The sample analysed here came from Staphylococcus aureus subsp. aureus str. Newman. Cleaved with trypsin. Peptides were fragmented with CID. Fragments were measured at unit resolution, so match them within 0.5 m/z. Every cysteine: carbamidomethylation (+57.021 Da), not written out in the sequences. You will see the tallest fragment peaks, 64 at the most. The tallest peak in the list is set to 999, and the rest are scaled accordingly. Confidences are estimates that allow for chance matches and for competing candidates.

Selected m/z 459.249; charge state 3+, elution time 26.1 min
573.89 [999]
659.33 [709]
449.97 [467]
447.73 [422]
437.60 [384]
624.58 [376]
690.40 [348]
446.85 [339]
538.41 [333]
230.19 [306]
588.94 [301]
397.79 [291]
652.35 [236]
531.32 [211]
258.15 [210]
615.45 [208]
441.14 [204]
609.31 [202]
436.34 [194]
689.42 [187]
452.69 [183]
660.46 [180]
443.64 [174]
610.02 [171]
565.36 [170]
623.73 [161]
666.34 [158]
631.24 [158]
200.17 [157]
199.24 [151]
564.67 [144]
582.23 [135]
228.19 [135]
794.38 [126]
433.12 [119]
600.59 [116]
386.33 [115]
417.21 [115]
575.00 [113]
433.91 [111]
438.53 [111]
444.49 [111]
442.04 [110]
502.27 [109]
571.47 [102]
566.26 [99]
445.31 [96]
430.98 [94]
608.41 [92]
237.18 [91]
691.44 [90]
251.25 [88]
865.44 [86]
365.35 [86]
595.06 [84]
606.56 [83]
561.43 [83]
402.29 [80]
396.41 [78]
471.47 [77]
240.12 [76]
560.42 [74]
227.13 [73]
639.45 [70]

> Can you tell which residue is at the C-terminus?
It is lysine (K).

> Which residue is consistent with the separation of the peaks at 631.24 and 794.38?
The difference is 163.14, which corresponds to tyrosine (Y), residue mass 163.06.

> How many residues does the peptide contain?
Length: 12 residues.

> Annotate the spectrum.
365.35 = y3, 502.27 = y4, 631.24 = y5, 794.38 = y6, 397.79 = y6++, 865.44 = y7, 433.12 = y7++, 538.41 = y9++, 588.94 = y10++, 624.58 = y11++, 582.23 = b6, 437.60 = b8++, 200.17 = b2 or y2-H2O, 615.45 = b11++ or y11-H2O++

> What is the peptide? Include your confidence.
* KATPLAYEHFAK 99%